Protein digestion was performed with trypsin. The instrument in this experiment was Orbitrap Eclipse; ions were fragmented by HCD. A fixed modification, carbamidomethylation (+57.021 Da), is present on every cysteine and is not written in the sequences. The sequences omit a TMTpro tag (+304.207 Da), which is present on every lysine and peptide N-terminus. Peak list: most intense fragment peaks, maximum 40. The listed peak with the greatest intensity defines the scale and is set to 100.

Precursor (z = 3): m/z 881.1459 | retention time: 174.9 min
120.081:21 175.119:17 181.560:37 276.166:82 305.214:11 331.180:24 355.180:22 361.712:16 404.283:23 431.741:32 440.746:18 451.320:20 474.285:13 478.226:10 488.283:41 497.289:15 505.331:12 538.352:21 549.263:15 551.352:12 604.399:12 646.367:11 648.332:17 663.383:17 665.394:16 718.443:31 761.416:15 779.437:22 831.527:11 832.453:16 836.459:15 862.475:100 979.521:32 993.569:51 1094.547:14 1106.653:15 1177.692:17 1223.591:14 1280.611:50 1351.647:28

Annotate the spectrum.
175.12 y_1 +R | 276.17 y_2 +T | 478.23 y_4 +SD | 549.26 y_5 +A | 648.33 y_6 +V | 761.42 y_7 +I | 832.45 y_8 +A | 979.52 y_9 +F | 1094.55 y_10 +D | 1223.59 y_11 +E | 1280.61 y_12 +G | 1351.65 y_13 +A | 404.28 b_1 +V | 551.35 b_2 +F | 665.39 b_3 +N | 779.44 b_5 +GG | 993.57 b_7 +TI | 1106.65 b_8 +L | 1177.69 b_9 +A | 862.48 b_6-H2O | 120.08 F immonium | 305.21 cleaved tag

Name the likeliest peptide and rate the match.
VFNGGTILAIAGEDFAIVASDTR
Match confidence: 0.99
Other contenders: none in contention

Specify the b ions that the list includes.
b1, b2, b3, b5, b7, b8 and b9.

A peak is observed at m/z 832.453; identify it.
What appears at m/z 832.453 is y_8, namely the last 8 residues (AIVASDTR), charge 1+.

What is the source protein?
Proteasome subunit beta type-1 (PSMB1, P20618), residues 34 to 56.